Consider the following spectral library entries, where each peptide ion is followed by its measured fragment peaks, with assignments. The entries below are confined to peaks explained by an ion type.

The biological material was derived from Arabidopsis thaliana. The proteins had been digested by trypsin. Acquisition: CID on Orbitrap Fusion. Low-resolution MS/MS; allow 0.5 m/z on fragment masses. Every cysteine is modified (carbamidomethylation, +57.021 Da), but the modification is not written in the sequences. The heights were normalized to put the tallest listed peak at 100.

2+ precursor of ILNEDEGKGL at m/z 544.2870
(861.39 100) y8; (535.24 48) precursor-H2O++; (862.40 25) y8 isotope; (227.19 19) b2; (618.36 16) y6; (899.47 15) b8;
(199.16 15) a2; (747.29 14) y7; (503.23 12) y5; (470.25 10) b4
Match confidence: very strong

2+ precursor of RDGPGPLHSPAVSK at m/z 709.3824
(700.37 100) precursor-H2O++; (588.42 24) y6; (917.36 21) b9; (272.01 20) b2; (501.29 20) y5; (592.86 18) b12++;
(830.38 16) b8; (543.28 16) b11++; (636.42 13) b13++; (1146.50 12) y12
Match confidence: very strong